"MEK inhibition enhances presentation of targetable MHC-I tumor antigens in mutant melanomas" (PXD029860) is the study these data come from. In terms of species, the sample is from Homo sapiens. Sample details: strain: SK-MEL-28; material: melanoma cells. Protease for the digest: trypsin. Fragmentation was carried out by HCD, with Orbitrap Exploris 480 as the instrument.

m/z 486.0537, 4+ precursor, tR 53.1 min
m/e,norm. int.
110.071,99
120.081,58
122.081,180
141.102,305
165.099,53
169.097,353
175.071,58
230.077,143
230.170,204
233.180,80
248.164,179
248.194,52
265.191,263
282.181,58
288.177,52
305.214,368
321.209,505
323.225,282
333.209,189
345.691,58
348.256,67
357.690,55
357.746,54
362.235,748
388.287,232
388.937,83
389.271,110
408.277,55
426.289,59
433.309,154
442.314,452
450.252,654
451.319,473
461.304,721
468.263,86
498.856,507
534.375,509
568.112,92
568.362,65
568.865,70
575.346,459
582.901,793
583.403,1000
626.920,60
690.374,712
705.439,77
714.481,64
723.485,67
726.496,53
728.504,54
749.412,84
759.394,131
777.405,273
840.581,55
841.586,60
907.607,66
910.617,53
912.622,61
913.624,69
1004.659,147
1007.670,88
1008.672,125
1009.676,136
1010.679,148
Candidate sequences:
#1 (+304.21)-GVNDSPALK(+304.21)K(+304.21), very high, 99%
Theoretical neutral mass: 1940.1876 Da
Backbone bonds with an ion: 9 of 9
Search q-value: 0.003
Observed mass: 1940.186 Da
Termini: one end was not made by the enzyme
Order taken from the database: none
Explained peaks: 141.102 -> PA-28 internal, 169.097 -> PA internal, 230.077 -> ND internal, 282.181 -> PAL internal, 305.214 -> cleaved tag, 362.235 -> b1, 388.937 -> y5(3+), 389.271 -> y5(3+) M+1, 433.309 -> a2, 442.314 -> y2(2+), 451.319 -> y1, 461.304 -> b2, 498.856 -> y3(2+), 534.375 -> y4(2+), 575.346 -> b3, 582.901 -> y5(2+), 583.403 -> y5(2+) M+1, 690.374 -> b4, 714.481 -> PALK(+304.21) internal, 749.412 -> a5, 759.394 -> b5-18, 777.405 -> b5